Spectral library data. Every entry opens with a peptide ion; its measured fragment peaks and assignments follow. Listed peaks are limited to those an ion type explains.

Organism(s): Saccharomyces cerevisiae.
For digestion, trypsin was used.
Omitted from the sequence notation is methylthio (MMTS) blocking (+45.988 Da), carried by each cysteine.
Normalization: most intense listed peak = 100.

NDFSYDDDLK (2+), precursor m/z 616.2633
- [120.081, 100%] imm F
- [129.103, 34%] y1-H2O
- [130.087, 16%] y1-NH3
- [136.076, 50%] imm Y
- [147.113, 39%] y1
- [202.083, 59%] a2
- [207.114, 7%] internal FS-CO
- [212.068, 8%] b2-H2O
- [213.052, 12%] b2-NH3
- [223.110, 13%] internal SY-CO
- [230.078, 94%] b2
- [235.109, 19%] internal FS
- [242.187, 6%] y2-H2O
- [251.104, 7%] internal SY
- [260.197, 48%] y2
- [279.099, 6%] internal YD
- [346.089, 19%] internal DDD
- [359.138, 8%] b3-H2O
- [360.117, 10%] b3-NH3
- [375.227, 16%] y3
- [377.146, 27%] b3
- [447.150, 8%] b4-NH3
- [490.255, 26%] y4
- [509.151, 16%] internal YDDD
- [605.281, 40%] y5
- [768.343, 44%] y6
- [837.378, 8%] y7-H2O
- [855.376, 97%] y7
- [984.446, 6%] y8-H2O
- [1002.449, 49%] y8
- [1117.478, 12%] y9
Probability correct: 90%

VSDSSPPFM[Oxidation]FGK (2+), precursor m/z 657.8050
- [120.081, 12%] imm F
- [129.103, 37%] y1-H2O
- [130.087, 10%] y1-NH3
- [147.113, 21%] y1
- [159.113, 32%] a2
- [187.109, 24%] b2
- [204.136, 7%] y2
- [272.090, 13%] internal SDS-H2O
- [284.125, 13%] b3-H2O
- [290.101, 7%] internal SDS
- [302.135, 8%] b3
- [351.205, 8%] y3
- [420.212, 17%] y7 2+
- [678.366, 11%] y6-CH4SO
- [742.364, 22%] y6
- [775.417, 53%] y7-CH4SO
- [839.415, 100%] y7
- [862.450, 9%] y8-CH4SO
- [926.445, 16%] y8
- [1013.476, 11%] y9
- [1064.505, 8%] y10-CH4SO
- [1128.491, 10%] y10
- [1151.539, 7%] y11-CH4SO
- [1215.532, 10%] y11
Probability correct: 99%

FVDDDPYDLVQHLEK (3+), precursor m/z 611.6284
- [110.072, 8%] imm H
- [120.081, 100%] imm F
- [129.103, 12%] y1-H2O
- [136.076, 17%] imm Y
- [147.114, 14%] y1
- [219.150, 54%] a2
- [247.145, 11%] b2
- [526.299, 11%] y4
- [621.330, 22%] y10 2+
- [753.430, 14%] y6
- [843.405, 26%] y14 2+
- [866.514, 10%] y7
- [981.532, 17%] y8
- [1144.591, 9%] y9
- [1241.665, 8%] y10
Probability correct: 99%

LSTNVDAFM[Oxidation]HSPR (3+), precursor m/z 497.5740
- [110.072, 22%] imm H
- [120.081, 46%] imm F
- [173.129, 100%] a2
- [175.120, 16%] y1
- [201.125, 31%] b2
- [272.173, 22%] y2
- [303.134, 13%] internal STN
- [359.207, 25%] y3
- [399.208, 11%] y7-CH4SO 2+
- [431.209, 19%] y7 2+
- [488.720, 23%] y8 2+
- [538.255, 13%] y9 2+
- [595.283, 17%] y10 2+
- [613.802, 11%] y11-CH4SO 2+
- [643.303, 12%] y5
- [645.802, 10%] y11 2+
- [646.304, 10%] y11 2+ M+1
- [657.316, 10%] y12-CH4SO 2+
- [689.316, 12%] y12 2+
- [689.812, 14%] y12 2+ M+1
- [861.409, 16%] y7
- [912.434, 28%] y8-CH4SO
- [976.431, 36%] y8
Probability correct: 99%

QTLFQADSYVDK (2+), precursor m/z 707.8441
- [101.071, 21%] a1
- [120.081, 100%] imm F
- [129.103, 22%] y1-H2O
- [130.087, 10%] y1-NH3
- [136.076, 31%] imm Y
- [147.113, 20%] y1
- [202.119, 14%] a2
- [212.104, 31%] b2-H2O
- [213.087, 7%] b2-NH3
- [230.114, 27%] b2
- [262.141, 33%] y2
- [276.135, 14%] internal FQ
- [315.131, 5%] internal QAD
- [325.190, 20%] b3-H2O
- [343.200, 9%] b3
- [361.209, 14%] y3
- [524.275, 8%] y4
- [611.305, 19%] y5
- [726.331, 12%] y6
- [786.382, 6%] b7-H2O
- [797.371, 30%] y7
- [873.405, 7%] b8-H2O
- [908.410, 19%] y8-NH3
- [925.428, 11%] y8
- [1185.583, 5%] y10
Probability correct: 99%